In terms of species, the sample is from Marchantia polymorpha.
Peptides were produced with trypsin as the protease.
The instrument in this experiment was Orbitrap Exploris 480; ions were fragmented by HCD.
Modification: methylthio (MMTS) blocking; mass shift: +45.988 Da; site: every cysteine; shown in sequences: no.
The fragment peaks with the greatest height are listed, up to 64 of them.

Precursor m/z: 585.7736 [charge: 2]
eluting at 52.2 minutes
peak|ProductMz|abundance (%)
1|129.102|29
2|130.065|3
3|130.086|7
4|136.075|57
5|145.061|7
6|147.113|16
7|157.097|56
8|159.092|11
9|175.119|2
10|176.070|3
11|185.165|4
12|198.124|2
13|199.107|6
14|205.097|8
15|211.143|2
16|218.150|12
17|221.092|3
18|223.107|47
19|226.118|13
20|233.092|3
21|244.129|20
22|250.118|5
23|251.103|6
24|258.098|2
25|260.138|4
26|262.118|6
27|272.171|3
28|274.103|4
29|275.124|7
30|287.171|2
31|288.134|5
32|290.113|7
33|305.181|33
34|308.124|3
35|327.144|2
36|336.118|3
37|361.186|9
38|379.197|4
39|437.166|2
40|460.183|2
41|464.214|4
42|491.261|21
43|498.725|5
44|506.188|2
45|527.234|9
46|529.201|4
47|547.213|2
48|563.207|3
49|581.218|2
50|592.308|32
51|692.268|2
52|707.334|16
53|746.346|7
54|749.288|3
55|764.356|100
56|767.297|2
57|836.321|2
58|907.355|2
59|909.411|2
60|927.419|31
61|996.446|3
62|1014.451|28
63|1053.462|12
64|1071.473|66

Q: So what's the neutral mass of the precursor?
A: First m/z − 1.00728, then × 2: 1169.533 Da.

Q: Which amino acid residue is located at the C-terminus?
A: Lysine, written K.

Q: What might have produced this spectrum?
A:
- VGSYGDTWSAK (prob. 0.99)

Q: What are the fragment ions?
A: a2 129.102 | y1-NH3 130.086 | imm Y 136.075 | int. GS 145.061 | y1 147.113 | b2 157.097 | imm W 159.092 | y2 218.150 | int. YG 221.092 | int. SY-CO 223.107 | b3-H2O 226.118 | int. SY-H2O 233.092 | b3 244.129 | int. SY 251.103 | int. TW-CO 260.138 | int. GDT 274.103 | y3-H2O 287.171 | int. TW 288.134 | int. GSY-H2O 290.113 | y3 305.181 | int. GSY 308.124 | int. YGD 336.118 | int. YGDT 437.166 | int. GDTW 460.183 | b5 464.214 | y4 491.261 | y9-H2O²⁺ 498.725 | y10-H2O²⁺ 527.234 | y5 592.308 | y6 707.334 | y7-H2O 746.346 | y7 764.356 | y8-H2O 909.411 | y8 927.419 | y9-H2O 996.446 | y9 1014.451 | y10-H2O 1053.462 | y10 1071.473

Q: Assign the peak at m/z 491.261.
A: You are looking at y4 at m/z 491.261, which corresponds to the last 4 residues (WSAK), charge 1+.

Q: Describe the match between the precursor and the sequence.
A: The theoretical m/z is 585.7749, which gives an error of -2.3 ppm.

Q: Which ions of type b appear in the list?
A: b2, b3 and b5.

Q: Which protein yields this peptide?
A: CCHC-type domain-containing protein (Mp_1g02250, A0AAF6AKN3), residues 187 to 197 (not unique: other genes encoding it, 1).